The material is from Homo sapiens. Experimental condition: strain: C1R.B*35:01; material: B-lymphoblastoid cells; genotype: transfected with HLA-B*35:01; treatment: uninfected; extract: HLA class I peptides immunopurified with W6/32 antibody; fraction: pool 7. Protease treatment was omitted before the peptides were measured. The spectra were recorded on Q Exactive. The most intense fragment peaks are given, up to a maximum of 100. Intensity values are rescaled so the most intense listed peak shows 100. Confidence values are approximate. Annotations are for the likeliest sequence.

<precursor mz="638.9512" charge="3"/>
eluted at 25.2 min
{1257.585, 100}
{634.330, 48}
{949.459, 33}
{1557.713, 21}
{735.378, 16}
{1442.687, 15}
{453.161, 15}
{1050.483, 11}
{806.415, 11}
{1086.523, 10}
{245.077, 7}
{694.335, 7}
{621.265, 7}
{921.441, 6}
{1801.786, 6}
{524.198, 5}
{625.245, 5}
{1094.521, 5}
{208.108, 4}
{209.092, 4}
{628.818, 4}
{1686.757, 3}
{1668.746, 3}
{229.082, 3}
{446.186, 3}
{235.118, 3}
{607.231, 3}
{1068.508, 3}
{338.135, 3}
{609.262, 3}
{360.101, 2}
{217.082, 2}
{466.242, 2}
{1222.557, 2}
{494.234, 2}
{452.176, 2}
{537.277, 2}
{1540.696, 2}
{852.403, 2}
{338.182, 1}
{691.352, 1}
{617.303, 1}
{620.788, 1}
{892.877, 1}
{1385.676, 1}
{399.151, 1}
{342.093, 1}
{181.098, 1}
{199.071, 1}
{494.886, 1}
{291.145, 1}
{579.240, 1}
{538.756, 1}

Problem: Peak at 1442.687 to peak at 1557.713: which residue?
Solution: The step is 115.026; aspartate (D) has residue mass 115.027 and matches it.

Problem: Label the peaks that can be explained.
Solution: 229.08: b2; 342.09: internal-DED-H2O; 360.10: internal-DED; 628.82: y13²⁺; 694.34: y7; 852.40: y9; 892.88: y18-NH3²⁺; 949.46: y10; 1068.51: y11-H2O; 1086.52: y11; 1385.68: y14; 1442.69: y15; 1540.70: y16-NH3; 1557.71: y16; 1668.75: y17-H2O; 1686.76: y17; 1801.79: y18

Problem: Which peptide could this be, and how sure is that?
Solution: (ac)-ADEDGEGIHPSAPHRNGGG
Estimated confidence: 99%

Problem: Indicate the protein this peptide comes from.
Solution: Sorting nexin-27 (SNX27, Q96L92), residues 2 to 20.

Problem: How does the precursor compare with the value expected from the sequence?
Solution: Error in ppm: +3.4 (calculated m/z 638.9490).